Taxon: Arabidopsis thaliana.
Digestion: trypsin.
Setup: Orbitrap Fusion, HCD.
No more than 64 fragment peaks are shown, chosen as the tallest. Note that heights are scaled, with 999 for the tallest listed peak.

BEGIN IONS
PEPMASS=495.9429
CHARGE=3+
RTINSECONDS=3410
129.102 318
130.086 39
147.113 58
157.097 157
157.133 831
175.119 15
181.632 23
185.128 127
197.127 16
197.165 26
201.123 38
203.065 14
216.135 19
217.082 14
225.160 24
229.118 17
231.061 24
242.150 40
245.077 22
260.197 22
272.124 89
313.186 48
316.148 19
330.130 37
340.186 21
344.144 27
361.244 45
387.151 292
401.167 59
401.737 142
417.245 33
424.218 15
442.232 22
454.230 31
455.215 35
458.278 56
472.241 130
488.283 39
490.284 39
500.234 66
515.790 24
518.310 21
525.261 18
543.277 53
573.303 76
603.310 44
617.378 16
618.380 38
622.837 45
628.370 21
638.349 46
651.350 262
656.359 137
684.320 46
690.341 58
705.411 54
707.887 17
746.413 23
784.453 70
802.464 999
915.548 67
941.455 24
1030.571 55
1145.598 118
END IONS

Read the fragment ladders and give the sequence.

In neutral form, the 3+ precursor at m/z 495.9429 has a mass of 1484.807 Da.

y ladder, read from the C-terminal end, beginning with water plus a proton (19.018):
y1 147.113: +128.095 = K
y2 260.197: +113.084 = L/I
y3 361.244: +101.047 = T
y4 490.284: +129.040 = E
y5 618.380: +128.096 = K
y6 705.411: +87.031 = S
y7 802.464: +97.053 = P
y8 915.548: +113.084 = L/I
y9 1030.571: +115.023 = D
y10 1145.598: +115.027 = D
Delta (MH+ - last y): 340.22 = a gap (residues unknown)

b series read N-terminus first; origin at a proton (1.007):
b2 185.128: +184.121 = a gap that could be A + L/I
b3 242.150: +57.022 = G

Given the precursor mass, the b ion at 242.150 and the y ion at 1145.598 break bonds that are 99.07 apart: V

Partial sequence: <gap 184.121>GVDDLPSKETLK. L is written for L/I.

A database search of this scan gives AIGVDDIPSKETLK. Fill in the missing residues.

Gap 184.121 -> AI (184.121)
The whole peptide comes to 1484.809 Da, against 1484.807 measured.

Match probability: 99%
Peak annotations: 147.113 [y1], 260.197 [y2], 361.244 [y3], 490.284 [y4], 618.380 [y5], 705.411 [y6], 802.464 [y7], 401.737 [y7++], 915.548 [y8], 458.278 [y8++], 1030.571 [y9], 515.790 [y9++], 1145.598 [y10], 573.303 [y10++], 622.837 [y11++], 651.350 [y12++], 707.887 [y13++], 185.128 [b2], 242.150 [b3], 129.102 [y1-H2O], 130.086 [y1-NH3], 784.453 [y7-H2O], 157.133 [a2], 157.097 [int GV], 201.123 [int DI-CO], 203.065 [int DD-CO], 216.135 [int SK], 229.118 [int DI], 231.061 [int DD], 272.124 [int GVD], 313.186 [int PSK], 330.130 [int VDD], 344.144 [int DDI], 387.151 [int GVDD], 543.277 [int PSKET], 656.359 [int PSKETL]